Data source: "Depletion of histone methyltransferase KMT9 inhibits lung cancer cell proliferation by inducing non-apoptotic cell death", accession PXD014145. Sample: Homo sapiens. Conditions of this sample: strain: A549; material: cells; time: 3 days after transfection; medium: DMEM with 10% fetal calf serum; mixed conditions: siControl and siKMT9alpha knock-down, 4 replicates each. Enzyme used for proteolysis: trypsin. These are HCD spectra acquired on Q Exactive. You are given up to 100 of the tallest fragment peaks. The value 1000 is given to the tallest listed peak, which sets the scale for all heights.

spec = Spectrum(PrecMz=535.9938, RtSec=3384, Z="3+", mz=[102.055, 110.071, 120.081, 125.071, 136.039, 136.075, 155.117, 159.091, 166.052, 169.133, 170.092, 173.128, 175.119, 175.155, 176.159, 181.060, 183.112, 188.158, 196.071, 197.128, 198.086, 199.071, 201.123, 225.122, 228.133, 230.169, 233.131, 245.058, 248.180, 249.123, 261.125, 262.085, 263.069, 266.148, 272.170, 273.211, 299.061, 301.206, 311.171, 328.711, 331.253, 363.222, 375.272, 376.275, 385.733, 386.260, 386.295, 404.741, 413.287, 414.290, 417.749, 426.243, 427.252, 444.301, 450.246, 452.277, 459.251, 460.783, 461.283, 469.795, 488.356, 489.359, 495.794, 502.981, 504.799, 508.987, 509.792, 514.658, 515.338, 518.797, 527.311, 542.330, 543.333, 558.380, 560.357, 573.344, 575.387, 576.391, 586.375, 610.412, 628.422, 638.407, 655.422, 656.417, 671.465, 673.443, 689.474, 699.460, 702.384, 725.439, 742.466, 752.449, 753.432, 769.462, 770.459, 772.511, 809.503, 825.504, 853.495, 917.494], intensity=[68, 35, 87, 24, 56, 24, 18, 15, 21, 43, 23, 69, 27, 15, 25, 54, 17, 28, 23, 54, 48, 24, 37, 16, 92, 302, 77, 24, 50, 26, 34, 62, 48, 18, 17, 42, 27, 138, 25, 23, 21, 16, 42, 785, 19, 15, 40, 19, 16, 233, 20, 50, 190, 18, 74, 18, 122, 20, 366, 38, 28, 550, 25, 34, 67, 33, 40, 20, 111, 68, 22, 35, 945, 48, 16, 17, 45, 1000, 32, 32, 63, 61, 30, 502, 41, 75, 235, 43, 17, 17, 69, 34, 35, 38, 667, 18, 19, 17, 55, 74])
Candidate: [+229.1629]-ALELNM[+15.9949]LSLK[+229.1629]
How sure: 99%
Calculated monoisotopic mass: 1604.9577 Da | Error: +1.2 ppm | Share of listed intensity explained: 71% | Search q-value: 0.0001 | Protein: Phosphoserine aminotransferase (PSAT1, Q9Y617) | Location: 324-333 | Species: Homo sapiens
Ions assigned: 102.055 [Imm-E], 173.128 [internal LS-CO], 183.112 [internal LS-H2O], 201.123 [internal LS], 228.133 [internal LN], 230.169 [cleaved tag], 233.131 [internal M[+15.9949]L-CO], 261.125 [internal M[+15.9949]L], 262.085 [internal NM[+15.9949]], 273.211 [a1], 301.206 [b1], 376.275 [y1], 386.295 [a2], 414.290 [b2], 489.359 [y2], 514.658 [precursor-CH4SO 3+], 515.338 [a3], 543.333 [b3], 558.380 [y3-H2O], 576.391 [y3], 628.422 [a4], 638.407 [b4-H2O], 656.417 [b4], 671.465 [y4-H2O], 689.474 [y4], 742.466 [a5], 752.449 [b5-H2O], 753.432 [b5-NH3], 770.459 [b5], 772.511 [y5-CH4SO], 853.495 [b6-CH4SO], 917.494 [b6]